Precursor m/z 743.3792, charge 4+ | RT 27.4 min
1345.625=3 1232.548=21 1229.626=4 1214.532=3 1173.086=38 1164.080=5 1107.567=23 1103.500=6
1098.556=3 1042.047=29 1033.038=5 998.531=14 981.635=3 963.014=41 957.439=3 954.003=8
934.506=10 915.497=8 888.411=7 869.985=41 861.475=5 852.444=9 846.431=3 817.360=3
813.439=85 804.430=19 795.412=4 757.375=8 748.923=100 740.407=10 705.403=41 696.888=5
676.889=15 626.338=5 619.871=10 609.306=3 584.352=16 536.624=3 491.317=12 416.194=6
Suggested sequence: MGINPIMMSAGELESGNAGEPAKLIRQR (confidence 0.99)
Mods: none
Elemental formula: C124H212N38O40S3
Calculated monoisotopic mass: 2969.4885 Da
Mass error: -0.3 ppm
Cleavages seen: 16 of 27
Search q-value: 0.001
Ions assigned: 981.635 = y8; 491.317 = y8^2; 584.352 = y10^2 +GE; 619.871 = y11^2 +A; 676.889 = y12^2 +N; 705.403 = y13^2 +G; 748.923 = y14^2 +S; 813.439 = y15^2 +E; 869.985 = y16^2 +L; 934.506 = y17^2 +E; 963.014 = y18^2 +G; 998.531 = y19^2 +A; 1042.047 = y20^2 +S; 1107.567 = y21^2 +M; 1173.086 = y22^2 +M; 1229.626 = y23^2 +I; 852.444 = y24^3 +P; 416.194 = b4; 626.338 = b6 +PI; 757.375 = b7 +M; 888.411 = b8 +M; 1103.500 = b11 +SAG; 1232.548 = b12 +E; 1345.625 = b13 +L; 696.888 = y13-NH3^2; 740.407 = y14-NH3^2; 804.430 = y15-H2O^2; 861.475 = y16-NH3^2; 954.003 = y18-H2O^2; 1033.038 = y20-H2O^2; 1098.556 = y21-H2O^2; 1164.080 = y22-H2O^2; 609.306 = b6-NH3; 957.439 = b9-H2O; 1214.532 = b12-H2O

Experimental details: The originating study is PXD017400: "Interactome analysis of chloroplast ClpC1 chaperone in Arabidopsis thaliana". In terms of species, the sample is from Arabidopsis thaliana. The sample: material: rosette leaf, StrepTactin affinity eluate. Enzyme used for proteolysis: trypsin. Measurements were performed with Q Exactive as the instrument.